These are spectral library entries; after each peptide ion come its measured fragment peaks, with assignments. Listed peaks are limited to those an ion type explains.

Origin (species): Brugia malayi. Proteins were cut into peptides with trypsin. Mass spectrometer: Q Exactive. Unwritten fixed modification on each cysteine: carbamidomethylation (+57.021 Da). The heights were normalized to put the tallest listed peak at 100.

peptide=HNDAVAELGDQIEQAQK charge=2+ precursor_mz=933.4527
101.07	17	Q immonium
102.06	7	E immonium
110.07	100	H immonium
129.10	13	y1-H2O
130.09	7	y1-NH3
147.11	10	y1
171.11	5	int. AV
173.06	4	int. GD
183.08	6	int. AE-H2O
200.10	5	int. QA
201.09	5	int. AE
224.11	4	a2
225.12	4	int. EL-H2O
230.08	12	int. ND
235.08	8	b2-NH3
243.13	4	int. EL
244.09	6	int. DQ
252.11	27	b2
257.16	5	y2-H2O
258.14	19	y2-NH3
275.17	6	y2
286.14	10	int. DAV
301.11	20	int. NDA
346.21	9	y3
349.12	13	b3-H2O
350.11	6	b3-NH3
367.13	25	b3
371.19	4	int. QIE
414.20	6	int. LGDQ
421.15	7	b4-NH3
438.17	22	b4
457.24	4	y4-NH3
474.27	10	y4
486.22	4	int. DQIE
509.24	12	a5
537.24	22	b5
603.31	10	y5
608.27	13	b6
737.32	18	b7
844.44	5	y7
850.40	11	b8
924.44	4	p-H2O++
1016.49	12	y9
1022.45	7	b10
1129.57	10	y10
1150.51	6	b11
1151.51	6	b11 isotope
1258.62	4	y11
1259.62	5	y11 isotope
1329.65	11	y12
1428.73	5	y13
Chance of being right: 0.99

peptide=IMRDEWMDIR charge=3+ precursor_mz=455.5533
102.06	3	E immonium
104.05	21	M immonium
112.09	5	R-NH3 immonium
157.11	3	y1-H2O
158.09	7	y1-NH3
159.09	45	W immonium
175.12	32	y1
201.12	8	int. DI-CO
217.14	8	a2
229.12	2	int. DI
245.13	3	b2
271.18	8	y2-NH3
288.15	2	int. MR
288.20	100	y2
323.15	3	b5++
403.17	3	int. MRD
403.23	29	y3
416.19	3	b6++
499.23	2	b4-NH3
516.26	7	b4
532.22	8	int. MRDE
534.27	20	y4
552.25	3	y8-NH3++
560.76	8	y8++
626.28	32	y9++
645.30	21	b5
720.35	3	y5
803.38	3	a6
831.38	13	b6
Chance of being right: 0.99

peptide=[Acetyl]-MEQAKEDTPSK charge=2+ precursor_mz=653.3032
101.07	27	Q immonium
102.06	37	E immonium
104.05	60	M immonium
129.10	100	y1-H2O
146.06	59	a1
147.11	35	y1
174.06	67	b1
234.15	30	y2
331.20	69	y3
432.25	35	y4
566.78	27	y10++
874.36	29	b7
Chance of being right: 0.99

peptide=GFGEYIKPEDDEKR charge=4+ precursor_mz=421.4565
102.06	10	E immonium
112.09	2	R-NH3 immonium
120.08	100	F immonium
136.08	40	Y immonium
158.09	3	y1-NH3
159.08	20	int. GE-CO
175.12	15	y1
177.10	48	a2
187.07	10	int. GE
199.11	4	int. PE-CO
205.10	4	b2
207.63	7	y3-H2O++
216.63	5	y3++
227.10	3	int. PE
242.19	3	int. IK
286.19	2	y2-NH3
303.21	10	y2
350.13	3	int. GEY
431.55	3	y10+++
432.26	3	y3
444.71	8	y7++
493.58	15	y12+++
500.24	2	y8-NH3++
508.75	11	y8++
547.28	5	y4
565.29	3	y9++
646.83	11	y10++
662.31	6	y5
791.35	3	y6
888.40	20	y7
1016.50	2	y8
Chance of being right: 0.99